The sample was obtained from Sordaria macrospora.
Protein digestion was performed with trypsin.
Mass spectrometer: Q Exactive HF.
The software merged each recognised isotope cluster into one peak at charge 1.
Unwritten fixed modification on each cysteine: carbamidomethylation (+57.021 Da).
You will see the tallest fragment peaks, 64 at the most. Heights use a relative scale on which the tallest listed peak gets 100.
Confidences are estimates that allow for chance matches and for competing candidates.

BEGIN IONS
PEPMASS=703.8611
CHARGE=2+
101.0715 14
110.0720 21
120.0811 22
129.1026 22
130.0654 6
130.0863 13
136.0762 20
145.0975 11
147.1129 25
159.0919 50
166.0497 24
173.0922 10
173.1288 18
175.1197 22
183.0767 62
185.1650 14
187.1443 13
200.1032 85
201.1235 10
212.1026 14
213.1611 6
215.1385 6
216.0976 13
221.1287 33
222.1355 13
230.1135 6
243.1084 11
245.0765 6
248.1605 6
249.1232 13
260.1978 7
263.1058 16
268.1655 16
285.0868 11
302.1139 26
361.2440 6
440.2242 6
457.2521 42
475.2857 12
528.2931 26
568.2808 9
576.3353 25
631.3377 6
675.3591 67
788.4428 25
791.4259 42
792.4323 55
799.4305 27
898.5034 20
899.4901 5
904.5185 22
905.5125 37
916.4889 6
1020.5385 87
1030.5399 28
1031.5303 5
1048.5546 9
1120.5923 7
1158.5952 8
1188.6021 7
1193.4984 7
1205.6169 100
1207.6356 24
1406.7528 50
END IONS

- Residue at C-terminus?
  Arginine, R.

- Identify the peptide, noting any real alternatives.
  TFQNQIFAPGQR
P(correct): 0.99

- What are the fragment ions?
  m/z 175.1197: y1
m/z 457.2521: y4
m/z 528.2931: y5
m/z 675.3591: y6
m/z 788.4428: y7
m/z 916.4889: y8
m/z 1030.5399: y9
m/z 1158.5952: y10
m/z 249.1232: b2
m/z 440.2242: y4-NH3
m/z 899.4901: y8-NH3
m/z 221.1287: a2
m/z 101.0715: Q immonium
m/z 120.0811: F immonium

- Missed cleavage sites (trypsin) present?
  No missed sites.

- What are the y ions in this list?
  y1, y4, y5, y6, y7, y8, y9 and y10.

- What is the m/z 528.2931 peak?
  m/z 528.2931 is due to y5, that is, the last 5 residues (APGQR), charge 1+.